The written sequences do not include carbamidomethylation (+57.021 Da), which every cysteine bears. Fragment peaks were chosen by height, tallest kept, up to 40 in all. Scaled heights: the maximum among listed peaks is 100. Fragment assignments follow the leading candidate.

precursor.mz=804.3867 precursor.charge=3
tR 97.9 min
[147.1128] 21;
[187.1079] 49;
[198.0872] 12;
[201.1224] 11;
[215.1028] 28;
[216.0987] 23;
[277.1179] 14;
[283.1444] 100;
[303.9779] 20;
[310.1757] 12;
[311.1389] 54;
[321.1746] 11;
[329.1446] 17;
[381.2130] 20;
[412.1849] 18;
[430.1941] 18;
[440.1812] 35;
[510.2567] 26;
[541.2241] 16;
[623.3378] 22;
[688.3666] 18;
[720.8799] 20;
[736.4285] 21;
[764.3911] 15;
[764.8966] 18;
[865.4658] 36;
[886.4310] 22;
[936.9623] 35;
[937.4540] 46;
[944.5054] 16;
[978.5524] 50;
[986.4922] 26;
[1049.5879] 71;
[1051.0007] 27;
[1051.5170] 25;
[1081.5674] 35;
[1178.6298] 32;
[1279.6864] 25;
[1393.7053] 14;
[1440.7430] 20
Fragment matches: {"147.11": "y1", "201.12": "internal-VT", "277.12": "internal-FE", "283.14": "a2", "311.14": "b2", "321.17": "y3", "412.18": "a3", "440.18": "b3", "720.88": "y12++", "764.39": "y13++", "764.90": "y13++ iso1", "886.43": "y15++", "936.96": "y16++", "944.51": "y8", "986.49": "y17++", "1051.00": "y18++", "1081.57": "y9", "1440.74": "y12"}
Call: YFEVTDESPYVHFLSLYSSK, very strong
Calculated mass: 2410.1369 Da
Intensity explained: 45%
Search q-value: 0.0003
Protein: Coronin (coro1b, A7MD67)
Position in protein: 295-314
Protein's organism: Danio rerio
Observed mass: 2410.138 Da

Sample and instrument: The sample is from Danio rerio. Conditions of this sample: material: photoreceptor outer segments (retina); genotype: wild type sibling; time: adult, 5 months; extract: sucrose gradient enriched outer segments. Protease for the digest: trypsin. How were the spectra acquired? On Q Exactive HF, using HCD.